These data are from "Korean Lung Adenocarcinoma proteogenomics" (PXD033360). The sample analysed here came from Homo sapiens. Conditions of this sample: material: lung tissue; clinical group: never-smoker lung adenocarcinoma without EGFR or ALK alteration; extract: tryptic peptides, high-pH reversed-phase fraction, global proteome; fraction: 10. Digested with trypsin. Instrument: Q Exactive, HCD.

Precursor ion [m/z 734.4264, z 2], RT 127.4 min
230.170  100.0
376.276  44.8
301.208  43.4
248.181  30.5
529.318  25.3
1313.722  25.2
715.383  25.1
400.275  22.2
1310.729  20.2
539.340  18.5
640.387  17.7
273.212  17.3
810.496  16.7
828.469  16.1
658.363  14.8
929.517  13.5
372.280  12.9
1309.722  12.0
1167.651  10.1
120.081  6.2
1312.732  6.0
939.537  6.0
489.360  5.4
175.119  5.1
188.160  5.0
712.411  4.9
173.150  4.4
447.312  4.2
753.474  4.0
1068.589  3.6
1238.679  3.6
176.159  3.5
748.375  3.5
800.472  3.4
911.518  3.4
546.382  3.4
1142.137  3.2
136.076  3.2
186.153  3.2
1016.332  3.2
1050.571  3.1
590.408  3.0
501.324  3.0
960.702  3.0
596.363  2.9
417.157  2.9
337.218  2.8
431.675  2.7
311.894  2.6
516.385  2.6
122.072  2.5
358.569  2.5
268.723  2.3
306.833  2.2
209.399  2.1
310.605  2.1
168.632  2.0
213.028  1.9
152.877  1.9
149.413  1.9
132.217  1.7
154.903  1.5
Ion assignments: y1 (376.276), y2 (539.340), y3 (640.387), y4 (753.474), y5 (810.496), y6 (939.537), y7 (1068.589), y8 (1167.651), b1 (301.208), b2 (400.275), b3 (529.318), b4 (658.363), b5 (715.383), b6 (828.469), b7 (929.517), y7-H2O (1050.571), b7-H2O (911.518), a1 (273.212), a2 (372.280), a3 (501.324), a6 (800.472), imm(Y) (136.076), tag ion (230.170)
Peptide matches:
  (tmt)-AVEEGLTYK(tmt)	99%
Molecular formula: C61[13C]8H112N12[15N]2O20
Theoretical neutral mass: 1466.8386 Da
Error: -0.3 ppm
Explained intensity: 68%
Cleavages seen: 8 of 8
Organism: Homo sapiens
Residues the ladder does not order: none